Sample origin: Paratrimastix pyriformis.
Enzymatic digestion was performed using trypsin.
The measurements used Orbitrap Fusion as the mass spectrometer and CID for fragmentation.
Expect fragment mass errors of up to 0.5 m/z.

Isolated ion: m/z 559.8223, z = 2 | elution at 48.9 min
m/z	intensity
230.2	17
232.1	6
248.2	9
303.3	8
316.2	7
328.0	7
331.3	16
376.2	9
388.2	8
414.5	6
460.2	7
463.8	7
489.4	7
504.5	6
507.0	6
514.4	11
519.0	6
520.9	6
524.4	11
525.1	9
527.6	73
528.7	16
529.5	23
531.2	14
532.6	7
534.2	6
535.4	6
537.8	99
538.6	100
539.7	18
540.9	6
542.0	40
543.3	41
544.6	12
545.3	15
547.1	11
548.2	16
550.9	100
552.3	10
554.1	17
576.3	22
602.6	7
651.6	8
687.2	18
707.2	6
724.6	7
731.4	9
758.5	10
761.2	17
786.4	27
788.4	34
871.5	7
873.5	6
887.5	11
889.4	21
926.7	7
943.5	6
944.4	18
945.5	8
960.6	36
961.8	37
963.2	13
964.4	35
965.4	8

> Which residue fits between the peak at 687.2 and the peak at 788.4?
The match is threonine (T): gap 101.2, residue mass 101.0.

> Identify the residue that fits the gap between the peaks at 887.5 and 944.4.
The distance between the peaks is 56.9, which fits the residue mass of glycine (G), 57.0.

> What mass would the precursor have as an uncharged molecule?
M = (m/z − 1.00728) × 2 = 1117.630 Da.

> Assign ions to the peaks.
mz,ion
232.1,y2
303.3,a1
331.3,b1
489.4,b3
543.3,y5
550.9,parent-H2O 2+
576.3,b4
687.2,y7
758.5,a6
786.4,b6
788.4,y8
887.5,b7
926.7,b8-H2O
944.4,b8
945.5,b8 13C

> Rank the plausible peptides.
[TMT6plex]-TTGSPLTGR, firm

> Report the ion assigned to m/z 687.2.
Ion: y7. m/z: 687.2. Corresponds to the last 7 residues (GSPLTGR), charge 1+.

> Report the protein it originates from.
Extracellular matrix protein A (PAPYR_11057, A0ABQ8U787), residues 96 to 104.

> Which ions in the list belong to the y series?
y2, y5, y7 and y8.